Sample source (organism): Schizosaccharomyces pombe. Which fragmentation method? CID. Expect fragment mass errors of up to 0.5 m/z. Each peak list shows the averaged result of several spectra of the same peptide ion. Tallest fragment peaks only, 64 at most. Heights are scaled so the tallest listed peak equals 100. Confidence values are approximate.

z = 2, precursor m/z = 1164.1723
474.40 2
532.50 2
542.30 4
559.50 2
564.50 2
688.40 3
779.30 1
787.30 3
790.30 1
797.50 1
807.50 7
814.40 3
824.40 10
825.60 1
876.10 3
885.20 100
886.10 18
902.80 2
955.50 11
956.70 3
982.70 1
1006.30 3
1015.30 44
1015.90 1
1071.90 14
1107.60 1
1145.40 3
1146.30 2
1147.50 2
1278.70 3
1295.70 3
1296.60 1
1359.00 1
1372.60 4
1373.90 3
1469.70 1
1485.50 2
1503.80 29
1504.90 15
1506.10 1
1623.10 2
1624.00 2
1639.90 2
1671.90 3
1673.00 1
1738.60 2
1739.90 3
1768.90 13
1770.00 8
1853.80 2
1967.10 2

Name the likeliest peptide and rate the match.
ANLPYPPAPQLPIPAVVDILTK
Estimated probability: 99%

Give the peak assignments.
y17^2+ (885.20); y19^2+ (1015.30); y14 (1503.80); y14 M+1 (1504.90); y20^2+ (1071.90); y17 (1768.90); y9 (955.50); b8 (824.40); y17 M+1 (1770.00); b8-NH3 (807.50); b13 (1372.60); b5-NH3 (542.30); y17-H2O^2+ (876.10); y16 (1671.90); y12 (1278.70); b11-NH3 (1145.40); y6 (688.40); y7 (787.30); b11-NH3 M+1 (1146.30); b19 (1967.10); b16 (1639.90); b8 M+1 (825.60); y16 M+1 (1673.00); b14 (1469.70)

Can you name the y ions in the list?
y6, y7, y9, y12, y14, y16, y17, y19 and y20.

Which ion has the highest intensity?
The identity of the m/z 885.20 peak is y17^2+: the last 17 residues (PPAPQLPIPAVVDILTK), charge 2+.

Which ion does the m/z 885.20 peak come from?
The m/z 885.20 peak is y17^2+, meaning the last 17 residues (PPAPQLPIPAVVDILTK), charge 2+.

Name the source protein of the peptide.
SWI/SNF and RSC complexes subunit ssr4 (ssr4, Q9P7Y0), residues 25 to 46.